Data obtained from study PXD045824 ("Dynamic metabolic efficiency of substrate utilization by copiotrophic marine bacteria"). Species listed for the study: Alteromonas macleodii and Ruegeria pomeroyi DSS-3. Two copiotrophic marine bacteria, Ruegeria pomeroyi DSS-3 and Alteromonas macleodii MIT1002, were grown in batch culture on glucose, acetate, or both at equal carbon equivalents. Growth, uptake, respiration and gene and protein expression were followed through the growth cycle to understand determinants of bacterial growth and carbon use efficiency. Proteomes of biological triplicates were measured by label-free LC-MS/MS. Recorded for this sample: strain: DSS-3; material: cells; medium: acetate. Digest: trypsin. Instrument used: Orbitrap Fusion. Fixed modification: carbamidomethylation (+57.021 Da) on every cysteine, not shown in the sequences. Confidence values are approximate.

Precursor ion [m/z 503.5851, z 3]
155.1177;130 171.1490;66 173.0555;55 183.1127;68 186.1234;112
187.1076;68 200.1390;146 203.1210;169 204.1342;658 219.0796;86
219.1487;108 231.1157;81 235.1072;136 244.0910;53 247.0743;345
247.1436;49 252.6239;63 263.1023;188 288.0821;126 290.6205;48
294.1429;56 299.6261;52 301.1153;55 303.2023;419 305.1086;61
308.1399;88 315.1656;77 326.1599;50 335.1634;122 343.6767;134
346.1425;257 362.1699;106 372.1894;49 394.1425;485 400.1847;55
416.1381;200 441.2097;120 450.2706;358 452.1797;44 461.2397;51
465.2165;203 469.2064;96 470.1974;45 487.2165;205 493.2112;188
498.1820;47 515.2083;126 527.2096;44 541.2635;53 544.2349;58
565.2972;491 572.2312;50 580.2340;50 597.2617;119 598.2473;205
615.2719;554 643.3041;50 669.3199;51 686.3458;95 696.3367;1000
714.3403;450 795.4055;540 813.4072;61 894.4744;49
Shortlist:
#1 AKDGDQVVMDFVGK (confidence 0.99)
Monoisotopic mass: 1507.7341 Da
Precursor mass error: -0.4 ppm
Explained intensity: 83%
Backbone bonds with an ion: 11 of 13
From protein: Trigger factor (tig, Q5LR43)
Location: 162-175
Species: Ruegeria pomeroyi
Measured neutral mass: 1507.733 Da
Peak labels:
* 696.3367 = y6
* 204.1342 = y2
* 615.2719 = b6
* 795.4055 = y7
* 565.2972 = y5
* 394.1425 = internal-MDF
* 714.3403 = b7
* 303.2023 = y3
* 450.2706 = y4
* 247.0743 = internal-MD
* 346.1425 = internal-VMD
* 487.2165 = b5
* 598.2473 = b6-NH3
* 416.1381 = internal-DGDQ
* 493.2112 = internal-VMDF
* 263.1023 = internal-DF
* 203.1210 = internal-VM-CO
* 200.1390 = b2
* 235.1072 = b5-H2O^2+
* 288.0821 = internal-DGD
* 597.2617 = b6-H2O
* 186.1234 = y2-H2O
* 219.1487 = internal-FV-CO
* 362.1699 = internal-DFV
* 469.2064 = b5-H2O
* 686.3458 = a7
* 308.1399 = b6^2+
* 219.0796 = internal-MD-CO
* 231.1157 = internal-VM
* 315.1656 = b3
* 183.1127 = b2-NH3
* 187.1076 = y2-NH3
* 813.4072 = b8
* 301.1153 = internal-GDQ
* 173.0555 = internal-DG
* 400.1847 = internal-GDQV
* 244.0910 = internal-DQ
* 299.6261 = b6-NH3^2+
* 372.1894 = b4
* 247.1436 = internal-FV
* 894.4744 = y8